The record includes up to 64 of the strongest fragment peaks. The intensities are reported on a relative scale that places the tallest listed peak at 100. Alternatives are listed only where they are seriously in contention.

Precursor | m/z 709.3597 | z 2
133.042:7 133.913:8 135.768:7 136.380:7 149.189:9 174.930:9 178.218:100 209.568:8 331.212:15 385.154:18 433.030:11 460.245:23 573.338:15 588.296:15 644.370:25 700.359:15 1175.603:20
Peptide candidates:
#1 ELC[+57.0215]EK[+114.0429]AIEVGR	99%
Elemental formula: C58H100N18O21S
Mass error: +1.2 ppm
Share of listed intensity explained: 49%
Bonds covered: 5 of 10
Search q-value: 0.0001
Species: Homo sapiens
Stretches of unproven order: E1-L2, C3-K5, V9-R11
Annotation: 133.04 [immonium C(cam)] | 331.21 [y3+] | 385.15 [b3-H2O+] | 460.25 [y4+] | 573.34 [y5+] | 588.30 [y9++] | 644.37 [y6+] | 700.36 [parent-H2O++] | 1175.60 [y9+]

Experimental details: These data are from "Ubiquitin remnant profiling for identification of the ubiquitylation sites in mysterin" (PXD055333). Material from Homo sapiens was analysed. Recorded for this sample: strain: HEK293T; material: cells; genotype: mysterin RING finger and ATPase mutant (H4014N/K2426A/K2775A) overexpression; extract: K-ε-GG ubiquitin remnant peptide enrichment. Proteins were subjected to digestion with trypsin. The peptide ions were fragmented by HCD; the mass spectrometer was Orbitrap Fusion Lumos.